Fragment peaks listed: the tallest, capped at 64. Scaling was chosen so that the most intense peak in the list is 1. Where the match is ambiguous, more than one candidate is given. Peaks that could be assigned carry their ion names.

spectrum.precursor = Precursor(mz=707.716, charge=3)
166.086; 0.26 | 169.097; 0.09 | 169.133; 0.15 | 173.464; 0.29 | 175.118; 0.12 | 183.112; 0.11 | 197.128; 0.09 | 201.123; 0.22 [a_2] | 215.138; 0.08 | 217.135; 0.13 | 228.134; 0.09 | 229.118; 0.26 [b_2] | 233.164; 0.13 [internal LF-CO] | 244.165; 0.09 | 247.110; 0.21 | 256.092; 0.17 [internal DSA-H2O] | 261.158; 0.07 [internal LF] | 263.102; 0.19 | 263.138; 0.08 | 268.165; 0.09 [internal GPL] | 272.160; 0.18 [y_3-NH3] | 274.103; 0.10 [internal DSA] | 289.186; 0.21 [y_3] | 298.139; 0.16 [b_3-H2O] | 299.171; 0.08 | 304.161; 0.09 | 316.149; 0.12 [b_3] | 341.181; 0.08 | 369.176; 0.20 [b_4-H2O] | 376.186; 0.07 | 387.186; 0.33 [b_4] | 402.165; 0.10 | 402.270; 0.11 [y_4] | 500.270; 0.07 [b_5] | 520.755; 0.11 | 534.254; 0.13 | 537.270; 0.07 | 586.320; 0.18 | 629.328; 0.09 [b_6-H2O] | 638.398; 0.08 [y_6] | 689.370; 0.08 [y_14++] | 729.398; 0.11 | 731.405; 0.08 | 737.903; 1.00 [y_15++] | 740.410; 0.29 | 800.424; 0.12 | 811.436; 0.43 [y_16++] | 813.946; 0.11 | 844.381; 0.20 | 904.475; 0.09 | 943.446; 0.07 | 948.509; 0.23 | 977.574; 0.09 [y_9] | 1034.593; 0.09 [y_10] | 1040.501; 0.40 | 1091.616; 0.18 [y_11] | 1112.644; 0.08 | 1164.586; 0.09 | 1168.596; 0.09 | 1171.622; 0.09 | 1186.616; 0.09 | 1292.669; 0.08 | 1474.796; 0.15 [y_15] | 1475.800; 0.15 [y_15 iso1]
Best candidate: IDSALFPGTQGGPLEHVIAAK, 0.99
Modifications: none; Calculated mass: 2120.1266 Da; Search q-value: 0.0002; Order not shown by the fragments: I1-D2, G8-Q10, P13-E15, H16-V17, A19-K21

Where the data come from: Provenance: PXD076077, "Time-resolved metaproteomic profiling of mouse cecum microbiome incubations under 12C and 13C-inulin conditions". The enzyme used for digestion was trypsin. Fragment spectra were generated by HCD and measured on Orbitrap Fusion.